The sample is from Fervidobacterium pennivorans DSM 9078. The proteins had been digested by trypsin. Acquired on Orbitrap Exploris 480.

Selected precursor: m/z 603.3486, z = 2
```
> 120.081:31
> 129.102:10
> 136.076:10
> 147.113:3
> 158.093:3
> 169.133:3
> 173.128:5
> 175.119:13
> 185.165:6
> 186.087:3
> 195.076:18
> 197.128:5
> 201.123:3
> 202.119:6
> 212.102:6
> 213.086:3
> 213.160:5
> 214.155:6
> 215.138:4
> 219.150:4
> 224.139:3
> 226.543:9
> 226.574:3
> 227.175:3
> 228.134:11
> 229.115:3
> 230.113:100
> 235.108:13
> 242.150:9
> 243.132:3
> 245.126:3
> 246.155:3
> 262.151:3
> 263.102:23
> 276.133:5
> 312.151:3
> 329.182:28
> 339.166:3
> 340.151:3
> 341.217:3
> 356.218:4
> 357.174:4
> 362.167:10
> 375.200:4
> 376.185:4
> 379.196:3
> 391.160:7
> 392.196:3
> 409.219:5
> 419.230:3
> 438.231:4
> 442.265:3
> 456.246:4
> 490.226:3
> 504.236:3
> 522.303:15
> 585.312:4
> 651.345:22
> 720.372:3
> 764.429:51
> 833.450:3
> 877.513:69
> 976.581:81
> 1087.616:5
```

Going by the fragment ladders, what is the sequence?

The precursor ion (m/z 603.3486, charge 2+) has a neutral mass of 1204.683 Da.

Start at 19.018 (water plus a proton) and follow the y series from the C-terminus:
y1 175.119: +156.101 = R
y2 262.151: +87.032 = S
y3 409.219: +147.068 = F
y4 522.303: +113.084 = L/I
y5 651.345: +129.042 = E
y6 764.429: +113.084 = L/I
y7 877.513: +113.084 = L/I
y8 976.581: +99.068 = V
Beyond the last y ion, up to the whole peptide (MH+): 229.11 = a gap consistent with Q + T

Beginning at a proton (1.007), read the b ions from the N-terminus:
b2 230.113: +229.106 = a gap consistent with Q + T
b3 329.182: +99.069 = V
b4 442.265: +113.083 = L/I

Reading, N- to C-terminus: <gap 229.106>VLLELFSR (unresolved stretches are given as masses). Leu and Ile weigh the same, so both are written L.

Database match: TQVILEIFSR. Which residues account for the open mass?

TQ weighs 229.106, for the gap of 229.106.
Whole peptide: calculated 1204.682 Da, measured 1204.683.

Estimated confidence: 0.99
Interpreted peaks: 120.08 (immonium F); 158.09 (y(1)-NH3); 175.12 (y(1)); 185.17 (int. VI-CO); 202.12 (a(2)); 212.10 (b(2)-H2O); 213.09 (b(2)-NH3); 213.16 (int. VI); 215.14 (int. LE-CO); 227.18 (int. IL); 228.13 (int. QV); 230.11 (b(2)); 235.11 (int. FS); 243.13 (int. LE); 245.13 (y(2)-NH3); 262.15 (y(2)); 312.15 (b(3)-NH3); 329.18 (b(3)); 341.22 (int. QVI); 356.22 (int. ILE); 392.20 (y(3)-NH3); 409.22 (y(3)); 442.27 (b(4)); 522.30 (y(4)); 651.35 (y(5)); 764.43 (y(6)); 877.51 (y(7)); 976.58 (y(8)); 1087.62 (y(9)-NH3)